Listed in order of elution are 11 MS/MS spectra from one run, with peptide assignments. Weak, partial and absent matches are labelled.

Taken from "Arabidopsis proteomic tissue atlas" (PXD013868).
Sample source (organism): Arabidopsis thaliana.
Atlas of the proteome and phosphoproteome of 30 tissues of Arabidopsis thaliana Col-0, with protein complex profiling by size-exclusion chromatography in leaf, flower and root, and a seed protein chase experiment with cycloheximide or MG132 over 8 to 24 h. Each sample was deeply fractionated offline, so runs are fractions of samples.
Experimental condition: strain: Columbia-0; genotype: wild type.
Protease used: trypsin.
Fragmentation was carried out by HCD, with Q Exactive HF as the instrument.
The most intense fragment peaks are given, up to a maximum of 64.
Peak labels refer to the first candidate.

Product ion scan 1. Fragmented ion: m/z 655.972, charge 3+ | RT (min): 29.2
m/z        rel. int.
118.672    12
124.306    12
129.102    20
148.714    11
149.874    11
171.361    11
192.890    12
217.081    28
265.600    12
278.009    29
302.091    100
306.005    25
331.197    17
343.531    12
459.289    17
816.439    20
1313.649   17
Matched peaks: b2 (217.081) | y1-H2O (129.102) | y7 (816.439) | y3 (331.197) | y4 (459.289)
Putative peptide: TDTDDEKDEVEVEKPSK at M+2
Conf.: 0.90
Backbone bonds with an ion: 4 of 16 | Precursor neutral mass: 1964.894 Da (M+2 peak)

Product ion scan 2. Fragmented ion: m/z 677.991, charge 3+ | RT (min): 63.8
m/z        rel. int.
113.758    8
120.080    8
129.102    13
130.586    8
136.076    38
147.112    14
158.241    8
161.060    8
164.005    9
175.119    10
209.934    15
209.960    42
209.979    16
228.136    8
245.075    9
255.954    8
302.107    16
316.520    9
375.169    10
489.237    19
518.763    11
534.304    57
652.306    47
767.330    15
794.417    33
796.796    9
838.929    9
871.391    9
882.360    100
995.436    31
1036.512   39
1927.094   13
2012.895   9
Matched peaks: y7 (882.360) | b4 (534.304) | y5 (652.306) | b8 (1036.512) | imm Y (136.076) | b6 (794.417) | y8 (995.436) | y4 (489.237) | y6 (767.330) | b8²⁺ (518.763) | y1 (175.119) | y6-H2O²⁺ (375.169)
Putative peptide: YRLTPYNQIDDYGQER at M+1
Conf.: 0.99
Backbone bonds with an ion: 8 of 15 | Precursor neutral mass: 2030.951 Da (M+1 peak)

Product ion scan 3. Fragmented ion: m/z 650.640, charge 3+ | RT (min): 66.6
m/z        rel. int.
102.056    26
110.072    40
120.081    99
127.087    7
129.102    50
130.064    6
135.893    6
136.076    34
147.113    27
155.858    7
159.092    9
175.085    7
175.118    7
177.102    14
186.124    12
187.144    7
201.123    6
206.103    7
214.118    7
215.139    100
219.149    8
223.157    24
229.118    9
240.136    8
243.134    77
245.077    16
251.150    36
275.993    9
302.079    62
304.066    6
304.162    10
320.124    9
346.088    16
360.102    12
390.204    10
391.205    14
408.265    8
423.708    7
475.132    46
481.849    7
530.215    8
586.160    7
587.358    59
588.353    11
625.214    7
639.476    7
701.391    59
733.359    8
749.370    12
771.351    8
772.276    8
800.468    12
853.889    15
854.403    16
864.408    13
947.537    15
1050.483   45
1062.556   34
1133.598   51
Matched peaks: a2 (215.139) | imm F (120.081) | b2 (243.134) | y5 (587.358) | y6 (701.391) | y10 (1133.598) | y1-H2O (129.102) | internal EDDD (475.132) | y9 (1062.556) | y1 (147.113) | imm E (102.056) | internal ED (245.077) | internal DDD (346.088) | y8 (947.537) | y15²⁺ (853.889) | internal VN-CO (186.124) | internal EDD (360.102) | y7 (800.468) | internal EV (229.118) | internal VN (214.118) | internal EV-CO (201.123)
Putative peptide: LEDDDEVADFVNPNTKK at M+1
Conf.: 0.99
Backbone bonds with an ion: 8 of 16 | Precursor neutral mass: 1948.898 Da (M+1 peak)

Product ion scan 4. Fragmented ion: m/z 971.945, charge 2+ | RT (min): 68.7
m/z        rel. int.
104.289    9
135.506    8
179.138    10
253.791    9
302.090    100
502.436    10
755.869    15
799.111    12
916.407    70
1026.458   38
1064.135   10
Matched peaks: y8 (916.407) | b8 (1026.458)
Putative peptide: DLNRPWEDPMPETGER at M+1
Conf.: 0.60
Precursor neutral mass: 1941.875 Da (M+1 peak)

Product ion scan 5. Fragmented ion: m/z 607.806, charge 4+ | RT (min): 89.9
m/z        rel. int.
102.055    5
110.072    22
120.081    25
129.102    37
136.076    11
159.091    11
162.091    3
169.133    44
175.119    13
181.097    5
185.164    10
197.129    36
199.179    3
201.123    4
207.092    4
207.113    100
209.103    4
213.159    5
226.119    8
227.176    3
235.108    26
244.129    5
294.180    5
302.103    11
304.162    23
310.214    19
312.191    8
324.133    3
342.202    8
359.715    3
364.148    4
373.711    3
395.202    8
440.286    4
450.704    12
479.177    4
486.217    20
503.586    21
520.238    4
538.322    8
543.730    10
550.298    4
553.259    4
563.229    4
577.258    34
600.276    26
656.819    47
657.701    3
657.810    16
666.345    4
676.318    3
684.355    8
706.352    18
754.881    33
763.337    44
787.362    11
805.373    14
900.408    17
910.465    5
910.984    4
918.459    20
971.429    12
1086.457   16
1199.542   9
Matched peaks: a2 (207.113) | y11²⁺ (656.819) | y6 (763.337) | internal PV-CO (169.133) | internal PV (197.129) | y5 (577.258) | y13²⁺ (754.881) | b2 (235.108) | y10²⁺ (600.276) | imm F (120.081) | y2 (304.162) | imm H (110.072) | y13³⁺ (503.586) | y8²⁺ (486.217) | b8 (918.459) | internal LPV (310.214) | y12²⁺ (706.352) | y9 (1086.457) | b7 (805.373) | y1 (175.119) | y7²⁺ (450.704) | y8 (971.429) | imm W (159.091) | b7-H2O (787.362) | y9²⁺ (543.730) | internal VI-CO (185.164) | y10 (1199.542) | internal ILD (342.202) | internal PVILD (538.322) | internal PTL (312.191) | internal PTL-H2O (294.180) | internal VI (213.159) | imm E (102.055) | y16²⁺ (910.465) | internal DK (244.129) | b4 (479.177) | internal AH (209.103) | y4 (520.238) | b3 (364.148) | internal KPTL (440.286) | internal IL (227.176) | internal IL-CO (199.179)
Putative peptide: SFEDKPTLPVILDAHWGSEER at M+2
Conf.: 0.99
Backbone bonds with an ion: 17 of 20 | Protein: Probable inactive histone-lysine N-methyltransferase SUVR1 (SUVR1, Q946J2) | Precursor neutral mass: 2427.195 Da (M+2 peak)

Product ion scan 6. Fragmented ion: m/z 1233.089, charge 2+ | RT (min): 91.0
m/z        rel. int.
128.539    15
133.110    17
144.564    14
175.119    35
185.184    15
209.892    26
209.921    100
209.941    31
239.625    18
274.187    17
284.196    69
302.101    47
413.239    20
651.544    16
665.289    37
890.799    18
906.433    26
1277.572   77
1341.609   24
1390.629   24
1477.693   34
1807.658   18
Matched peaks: y10 (1277.572) | b3 (284.196) | y5 (665.289) | y1 (175.119) | y12 (1477.693) | y7 (906.433) | y2 (274.187)
Putative peptide: VALLEAEC(+57.02)TSLNQELQDM(+15.99)EVR at M+1
Conf.: 0.90
Backbone bonds with an ion: 7 of 20 | Precursor neutral mass: 2464.163 Da (M+1 peak)

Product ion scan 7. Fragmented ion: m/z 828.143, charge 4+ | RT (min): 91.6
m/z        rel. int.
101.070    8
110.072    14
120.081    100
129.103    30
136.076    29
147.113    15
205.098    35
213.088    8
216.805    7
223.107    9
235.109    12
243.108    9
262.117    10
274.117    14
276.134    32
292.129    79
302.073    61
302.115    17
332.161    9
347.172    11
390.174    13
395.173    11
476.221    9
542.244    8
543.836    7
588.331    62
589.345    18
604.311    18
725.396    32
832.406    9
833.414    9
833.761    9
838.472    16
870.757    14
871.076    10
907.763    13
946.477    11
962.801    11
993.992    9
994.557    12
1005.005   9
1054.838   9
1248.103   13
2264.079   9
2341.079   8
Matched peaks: imm F (120.081) | b3 (292.129) | y6 (588.331) | b2 (205.098) | y7 (725.396) | internal FQ (276.134) | y1-H2O (129.103) | imm Y (136.076) | y8 (838.472) | y1 (147.113) | imm H (110.072) | b3-H2O (274.117) | y22²⁺ (1248.103) | internal FQN (390.174) | y10 (994.557) | y22³⁺ (832.406) | internal QN (243.108) | internal PD (213.088) | imm Q (101.070)
Putative peptide: FGSMFQNPDFQIDKDSYEYGVLHPVASSK at M+3
Conf.: 0.85
Backbone bonds with an ion: 8 of 28 | Precursor neutral mass: 3308.543 Da (M+3 peak)

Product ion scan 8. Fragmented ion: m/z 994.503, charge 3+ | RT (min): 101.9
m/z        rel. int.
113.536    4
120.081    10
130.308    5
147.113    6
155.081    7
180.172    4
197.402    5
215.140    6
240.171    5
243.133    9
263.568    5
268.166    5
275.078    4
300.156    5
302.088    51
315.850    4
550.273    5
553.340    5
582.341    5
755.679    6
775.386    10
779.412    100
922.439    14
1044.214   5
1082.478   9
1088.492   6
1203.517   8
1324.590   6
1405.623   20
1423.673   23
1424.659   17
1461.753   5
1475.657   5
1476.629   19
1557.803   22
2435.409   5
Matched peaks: y15²⁺ (779.412) | b12 (1423.673) | y15 (1557.803) | y8 (922.439) | imm F (120.081) | y7 (775.386) | b9 (1082.478) | internal EL (243.133) | internal PG (155.081) | internal EL-CO (215.140) | y1 (147.113) | b11 (1324.590)
Putative peptide: FSEGKQEFELEVPPGSALLFPSEESVK at M+1
Conf.: 0.60
Precursor neutral mass: 2980.487 Da (M+1 peak)

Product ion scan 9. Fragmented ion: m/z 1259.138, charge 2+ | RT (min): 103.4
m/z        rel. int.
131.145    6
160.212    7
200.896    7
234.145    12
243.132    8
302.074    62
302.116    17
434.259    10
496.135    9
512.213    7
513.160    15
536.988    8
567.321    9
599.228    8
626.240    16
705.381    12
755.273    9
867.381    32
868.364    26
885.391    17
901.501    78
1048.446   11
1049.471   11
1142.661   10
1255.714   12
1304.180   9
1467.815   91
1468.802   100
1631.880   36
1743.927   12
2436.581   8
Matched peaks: y14 (1467.815) | y9 (901.501) | b8-H2O (867.381) | b8-NH3 (868.364) | b8 (885.391) | b6-H2O (626.240) | b5-H2O (513.160) | y16 (1743.927) | y2 (234.145) | y7 (705.381) | y12 (1255.714) | b9 (1048.446) | y11 (1142.661) | y4 (434.259) | b7-NH3 (755.273)
Putative peptide: EDNGDLQLYPDIQLPVGDVTVSK at M+2
Conf.: 0.90
Backbone bonds with an ion: 9 of 22 | Precursor neutral mass: 2516.261 Da (M+2 peak)

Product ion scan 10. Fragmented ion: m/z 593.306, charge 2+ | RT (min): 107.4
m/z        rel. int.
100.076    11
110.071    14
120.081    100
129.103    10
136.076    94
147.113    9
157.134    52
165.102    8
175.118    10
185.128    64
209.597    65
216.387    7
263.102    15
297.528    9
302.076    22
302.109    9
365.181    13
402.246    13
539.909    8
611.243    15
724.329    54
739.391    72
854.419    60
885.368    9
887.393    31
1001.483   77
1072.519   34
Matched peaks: imm F (120.081) | y7 (1001.483) | y5 (739.391) | b2 (185.128) | y6 (854.419) | a2 (157.134) | y8 (1072.519) | internal FD (263.102) | y3 (402.246) | y1 (175.118)
Putative peptide: LAFDFW(+3.99)NLR
Conf.: 0.90
Backbone bonds with an ion: 6 of 8 | Precursor neutral mass: 1184.597 Da

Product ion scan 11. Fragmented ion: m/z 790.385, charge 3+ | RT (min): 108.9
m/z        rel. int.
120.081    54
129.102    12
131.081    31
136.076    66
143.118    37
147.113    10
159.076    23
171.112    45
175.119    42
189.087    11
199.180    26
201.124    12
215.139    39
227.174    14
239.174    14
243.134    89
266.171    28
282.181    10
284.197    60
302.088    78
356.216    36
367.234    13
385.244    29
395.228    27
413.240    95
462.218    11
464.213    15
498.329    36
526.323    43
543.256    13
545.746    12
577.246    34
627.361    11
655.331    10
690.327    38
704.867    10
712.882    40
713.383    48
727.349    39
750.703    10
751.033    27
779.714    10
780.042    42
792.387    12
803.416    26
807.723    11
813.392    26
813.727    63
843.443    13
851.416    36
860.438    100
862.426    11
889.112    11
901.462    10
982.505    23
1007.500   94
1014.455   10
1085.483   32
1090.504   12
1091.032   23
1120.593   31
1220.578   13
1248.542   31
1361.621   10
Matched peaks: y8 (860.438) | y9 (1007.500) | imm Y (136.076) | internal GLI (284.197) | imm F (120.081) | y6 (690.327) | y5 (577.246) | b11 (1085.483) | a2 (131.081) | b12 (1248.542) | y10 (1120.593) | y7 (803.416) | b2 (159.076) | b11²⁺ (543.256) | y2-NH3 (201.124) | y1-H2O (129.102) | y4 (462.218) | b10 (1014.455) | b13 (1361.621) | y1 (147.113)
Putative peptide: GTPMRPGAMDAYLFGLIDEDAK at M+1
Conf.: 0.99
Backbone bonds with an ion: 11 of 21 | Precursor neutral mass: 2368.133 Da (M+1 peak)